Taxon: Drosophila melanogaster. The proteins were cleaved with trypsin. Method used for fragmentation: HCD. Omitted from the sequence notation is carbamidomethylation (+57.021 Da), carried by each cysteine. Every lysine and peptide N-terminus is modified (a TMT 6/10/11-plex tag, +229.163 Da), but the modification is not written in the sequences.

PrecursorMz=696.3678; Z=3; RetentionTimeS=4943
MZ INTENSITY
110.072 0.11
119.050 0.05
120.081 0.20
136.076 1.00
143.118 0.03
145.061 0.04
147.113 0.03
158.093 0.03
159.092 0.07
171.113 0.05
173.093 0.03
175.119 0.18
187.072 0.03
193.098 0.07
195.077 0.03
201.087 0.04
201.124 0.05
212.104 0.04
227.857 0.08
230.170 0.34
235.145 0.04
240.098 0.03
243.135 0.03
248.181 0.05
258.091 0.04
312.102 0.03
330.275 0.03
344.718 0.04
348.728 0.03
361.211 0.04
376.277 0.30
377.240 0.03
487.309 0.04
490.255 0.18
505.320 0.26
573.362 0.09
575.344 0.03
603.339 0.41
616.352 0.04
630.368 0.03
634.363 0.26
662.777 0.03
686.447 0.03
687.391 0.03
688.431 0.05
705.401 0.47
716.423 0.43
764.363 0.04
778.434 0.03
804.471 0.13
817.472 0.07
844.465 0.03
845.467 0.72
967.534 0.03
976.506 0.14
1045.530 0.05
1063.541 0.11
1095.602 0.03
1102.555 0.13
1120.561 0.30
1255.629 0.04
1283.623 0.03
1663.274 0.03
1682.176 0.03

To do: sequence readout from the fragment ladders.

The precursor sits at m/z 696.3678 with charge 3+, so the neutral mass is 2086.082 Da.

We read the y series from the C-terminus, starting from water plus a proton (19.018):
y1 376.277: +357.259 = K(+229.16)
y2 505.320: +129.043 = E
y3 634.363: +129.043 = E
y4 705.401: +71.038 = A
y5 804.471: +99.070 = V
y6 967.534: +163.063 = Y
Interval from the last y ion to the full peptide (MH+): 1119.55 = residues not identified by this step

The b-ion series, read from the N-terminus, with a start of 1.007 (one proton):
b1 361.211: +360.204 = M with the terminal +229.16
b2 490.255: +129.044 = E
b3 603.339: +113.084 = L/I
b4 716.423: +113.084 = L/I
b5 845.467: +129.044 = E
b6 976.506: +131.039 = M
b7 1063.541: +87.035 = S
b8 1120.561: +57.020 = G
b9 1283.623: +163.062 = Y

matched_peptide = MELIEMSGYVAEEK; calculated_mass = 2086.073 Da. These steps cannot tell L from I.

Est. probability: 99%
Ions assigned: 376.28 [y1]; 505.32 [y2]; 634.36 [y3]; 705.40 [y4]; 804.47 [y5]; 967.53 [y6]; 361.21 [b1]; 490.26 [b2]; 603.34 [b3]; 716.42 [b4]; 845.47 [b5]; 976.51 [b6]; 1063.54 [b7]; 1120.56 [b8]; 1283.62 [b9]; 487.31 [y2-H2O]; 616.35 [y3-H2O]; 687.39 [y4-H2O]; 1045.53 [b7-H2O]; 1102.56 [b8-H2O]; 575.34 [a3]; 688.43 [a4]; 817.47 [a5]; 1255.63 [a9]; 143.12 [internal VA-CO]; 145.06 [internal SG]; 171.11 [internal VA]; 173.09 [internal AE-CO]; 201.09 [internal AE]; 243.14 [internal EL]; 136.08 [Y immonium]; 230.17 [intact tag]